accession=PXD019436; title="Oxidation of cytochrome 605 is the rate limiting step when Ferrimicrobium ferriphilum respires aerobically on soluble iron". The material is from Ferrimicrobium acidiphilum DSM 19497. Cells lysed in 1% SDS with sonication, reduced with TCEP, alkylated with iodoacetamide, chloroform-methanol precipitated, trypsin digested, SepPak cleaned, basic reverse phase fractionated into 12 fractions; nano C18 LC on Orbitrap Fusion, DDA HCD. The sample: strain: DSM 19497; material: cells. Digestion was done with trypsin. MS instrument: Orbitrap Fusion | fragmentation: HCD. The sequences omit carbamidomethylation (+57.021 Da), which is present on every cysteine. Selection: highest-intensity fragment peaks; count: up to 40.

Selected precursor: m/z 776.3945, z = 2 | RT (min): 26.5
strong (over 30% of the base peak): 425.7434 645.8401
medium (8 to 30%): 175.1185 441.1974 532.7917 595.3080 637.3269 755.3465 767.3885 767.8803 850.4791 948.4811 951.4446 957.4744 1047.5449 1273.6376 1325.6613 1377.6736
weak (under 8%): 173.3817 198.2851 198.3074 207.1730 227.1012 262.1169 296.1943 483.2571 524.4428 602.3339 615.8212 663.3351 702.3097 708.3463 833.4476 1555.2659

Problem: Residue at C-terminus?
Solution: Arginine, written R.

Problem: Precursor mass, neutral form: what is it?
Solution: Subtract 1.00728 from the m/z and multiply the result by 2: 1550.774 Da.

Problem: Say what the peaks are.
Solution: y1 at 175.1185, int(PE) at 227.1012, b2 at 262.1169, y6++ at 425.7434, int(PEVD) at 441.1974, y7++ at 483.2571, y8++ at 532.7917, y4 at 595.3080, y10-NH3++ at 637.3269, y10++ at 645.8401, b6 at 702.3097, precursor-H2O++ at 767.3885, precursor-NH3++ at 767.8803, y6-NH3 at 833.4476, y6 at 850.4791, y7-NH3 at 948.4811, b8 at 957.4744, y8-NH3 at 1047.5449, y10-NH3 at 1273.6376, b11 at 1377.6736

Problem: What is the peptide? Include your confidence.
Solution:
  FNPEVDVRPHWR [99%]

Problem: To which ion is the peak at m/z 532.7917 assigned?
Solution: At m/z 532.7917: y8++, corresponding to the last 8 residues (VDVRPHWR), charge 2+.

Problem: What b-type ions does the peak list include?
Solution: b2, b6, b8 and b11.

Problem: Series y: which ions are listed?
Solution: y1, y4, y6, y7, y8 and y10.

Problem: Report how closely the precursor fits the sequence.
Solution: The m/z calculates to 776.3944, so the error is +0.1 ppm.